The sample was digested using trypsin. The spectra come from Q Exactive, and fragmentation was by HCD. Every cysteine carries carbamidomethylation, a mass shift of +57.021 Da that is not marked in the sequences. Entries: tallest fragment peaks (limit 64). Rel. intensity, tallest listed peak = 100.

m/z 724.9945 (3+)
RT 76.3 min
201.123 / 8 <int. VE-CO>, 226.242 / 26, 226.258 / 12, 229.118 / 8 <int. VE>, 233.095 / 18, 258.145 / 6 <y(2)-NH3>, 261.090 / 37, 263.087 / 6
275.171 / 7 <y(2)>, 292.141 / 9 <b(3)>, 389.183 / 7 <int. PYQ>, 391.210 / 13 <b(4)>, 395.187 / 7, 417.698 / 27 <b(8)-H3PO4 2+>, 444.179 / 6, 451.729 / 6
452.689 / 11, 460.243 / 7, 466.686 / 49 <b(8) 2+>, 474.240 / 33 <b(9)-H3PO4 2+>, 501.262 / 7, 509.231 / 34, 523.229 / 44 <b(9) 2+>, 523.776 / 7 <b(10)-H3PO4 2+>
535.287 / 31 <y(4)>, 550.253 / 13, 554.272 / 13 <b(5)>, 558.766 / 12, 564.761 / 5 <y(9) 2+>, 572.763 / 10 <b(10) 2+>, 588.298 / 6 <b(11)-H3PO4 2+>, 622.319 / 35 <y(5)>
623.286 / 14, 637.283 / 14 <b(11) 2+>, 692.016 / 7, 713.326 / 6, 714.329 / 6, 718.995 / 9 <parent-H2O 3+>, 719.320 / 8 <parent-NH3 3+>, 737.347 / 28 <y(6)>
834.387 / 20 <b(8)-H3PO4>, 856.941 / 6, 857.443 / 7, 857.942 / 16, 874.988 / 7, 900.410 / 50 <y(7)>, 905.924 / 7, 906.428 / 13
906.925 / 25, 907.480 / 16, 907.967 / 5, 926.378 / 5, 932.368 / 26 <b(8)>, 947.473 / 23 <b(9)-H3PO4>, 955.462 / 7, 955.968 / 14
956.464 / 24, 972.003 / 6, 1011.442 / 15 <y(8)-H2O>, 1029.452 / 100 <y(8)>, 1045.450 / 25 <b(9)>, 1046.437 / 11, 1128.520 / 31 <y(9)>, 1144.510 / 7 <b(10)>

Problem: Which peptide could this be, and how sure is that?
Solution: {"PGHVYS[Phospho]PNLVEYDSPYQK": "99%"}